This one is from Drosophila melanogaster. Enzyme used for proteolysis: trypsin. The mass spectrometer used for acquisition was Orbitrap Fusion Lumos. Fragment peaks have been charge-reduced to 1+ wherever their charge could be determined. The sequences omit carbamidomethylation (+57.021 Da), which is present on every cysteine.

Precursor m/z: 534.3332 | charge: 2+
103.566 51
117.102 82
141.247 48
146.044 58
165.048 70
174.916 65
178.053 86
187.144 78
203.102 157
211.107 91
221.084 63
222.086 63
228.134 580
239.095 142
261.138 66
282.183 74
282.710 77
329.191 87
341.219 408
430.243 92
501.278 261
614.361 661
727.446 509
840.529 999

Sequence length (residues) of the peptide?
It contains 10 residues.

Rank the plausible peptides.
VQLIIATPGR (prob. 99%)

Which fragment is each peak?
211.107 = b2-NH3, 228.134 = b2, 329.191 = y3, 341.219 = b3, 430.243 = y4, 501.278 = y5, 614.361 = y6, 727.446 = y7, 840.529 = y8

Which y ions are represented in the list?
y3, y4, y5, y6, y7 and y8.

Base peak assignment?
For m/z 840.529, the assignment is y8: the last 8 residues (LIIATPGR), charge 1+.

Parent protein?
ATP-dependent RNA helicase me31b (me31B, P23128), residues 177 to 186.